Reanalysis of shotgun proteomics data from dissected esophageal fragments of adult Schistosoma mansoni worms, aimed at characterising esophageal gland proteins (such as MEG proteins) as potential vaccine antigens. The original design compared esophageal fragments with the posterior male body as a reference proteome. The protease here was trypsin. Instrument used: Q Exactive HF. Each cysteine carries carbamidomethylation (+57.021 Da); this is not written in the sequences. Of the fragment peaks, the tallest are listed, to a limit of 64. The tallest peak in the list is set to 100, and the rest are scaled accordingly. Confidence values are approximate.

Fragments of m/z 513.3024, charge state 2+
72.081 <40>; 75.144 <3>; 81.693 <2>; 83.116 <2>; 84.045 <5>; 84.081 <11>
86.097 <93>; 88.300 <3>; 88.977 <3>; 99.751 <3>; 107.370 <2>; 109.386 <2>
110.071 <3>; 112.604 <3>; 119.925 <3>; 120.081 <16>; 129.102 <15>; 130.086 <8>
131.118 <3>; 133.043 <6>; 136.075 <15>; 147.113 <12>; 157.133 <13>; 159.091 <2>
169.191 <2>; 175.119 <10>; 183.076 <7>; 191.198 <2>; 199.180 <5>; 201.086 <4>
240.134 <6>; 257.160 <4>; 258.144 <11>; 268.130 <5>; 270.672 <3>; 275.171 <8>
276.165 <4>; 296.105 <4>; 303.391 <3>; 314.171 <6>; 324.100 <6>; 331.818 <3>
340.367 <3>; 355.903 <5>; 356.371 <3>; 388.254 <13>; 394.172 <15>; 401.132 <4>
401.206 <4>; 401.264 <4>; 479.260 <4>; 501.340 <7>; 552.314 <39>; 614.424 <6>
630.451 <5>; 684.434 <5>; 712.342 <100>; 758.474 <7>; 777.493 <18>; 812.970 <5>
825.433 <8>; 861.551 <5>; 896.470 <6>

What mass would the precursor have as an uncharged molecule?
1024.590 Da, the result of (m/z minus 1.00728) times 2.

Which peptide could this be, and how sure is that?
[Gln->pyro-Glu]-QGVGSLLLQK 99%

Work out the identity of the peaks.
imm L/I 86.10, imm V 72.08, b5-H2O 394.17, y1-H2O 129.10, y3 388.25, y1 147.11, y2-NH3 258.14, imm K-NH3 84.08, y2 275.17, y1-NH3 130.09, y7 758.47, y4 501.34, a3 240.13, y5 614.42, y6-NH3 684.43, a1 84.05, b3 268.13, y2-H2O 257.16